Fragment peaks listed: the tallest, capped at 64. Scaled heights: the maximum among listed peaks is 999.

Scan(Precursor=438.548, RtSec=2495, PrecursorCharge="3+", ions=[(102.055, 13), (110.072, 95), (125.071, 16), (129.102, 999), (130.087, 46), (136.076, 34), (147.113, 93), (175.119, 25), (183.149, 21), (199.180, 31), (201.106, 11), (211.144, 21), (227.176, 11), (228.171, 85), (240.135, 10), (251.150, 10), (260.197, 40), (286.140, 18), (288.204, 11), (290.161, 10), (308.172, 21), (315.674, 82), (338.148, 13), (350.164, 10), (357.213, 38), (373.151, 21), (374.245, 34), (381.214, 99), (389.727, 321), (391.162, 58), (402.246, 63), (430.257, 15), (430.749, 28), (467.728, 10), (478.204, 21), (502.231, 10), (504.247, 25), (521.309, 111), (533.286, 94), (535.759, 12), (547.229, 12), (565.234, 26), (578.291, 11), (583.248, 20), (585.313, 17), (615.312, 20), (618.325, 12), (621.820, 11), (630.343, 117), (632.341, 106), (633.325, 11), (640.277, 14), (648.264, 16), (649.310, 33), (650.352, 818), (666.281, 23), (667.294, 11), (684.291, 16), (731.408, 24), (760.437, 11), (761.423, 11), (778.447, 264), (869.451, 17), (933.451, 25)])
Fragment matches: 102.055 = a1, 110.072 = immonium H, 175.119 = y1, 288.204 = y2, 315.674 = y5 2+, 338.148 = b3, 402.246 = y3, 478.204 = b5-H2O, 533.286 = y4, 565.234 = b6-H2O, 583.248 = b6, 630.343 = y5, 666.281 = b7-H2O, 684.291 = b7
Top candidate: EAHTGSTPMNLR [high]
Modified residues: none | Elemental formula: C53H88N18O19S | Matched intensity: 14%
Looks chimeric with: VKEFNLK (2+), giving 147.113 = y1, 228.171 = b2, 260.197 = y2, 357.213 = b3, 521.309 = y4, 618.325 = b5, 650.352 = y5, 731.408 = b6, 778.447 = y6

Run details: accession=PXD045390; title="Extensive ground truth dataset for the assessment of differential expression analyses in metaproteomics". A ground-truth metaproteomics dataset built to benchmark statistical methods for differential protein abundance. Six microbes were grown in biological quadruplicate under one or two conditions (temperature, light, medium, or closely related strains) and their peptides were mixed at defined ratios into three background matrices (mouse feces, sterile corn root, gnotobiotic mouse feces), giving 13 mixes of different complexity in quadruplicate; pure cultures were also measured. Digestion protease: trypsin. Acquired on Orbitrap Exploris 480 with HCD.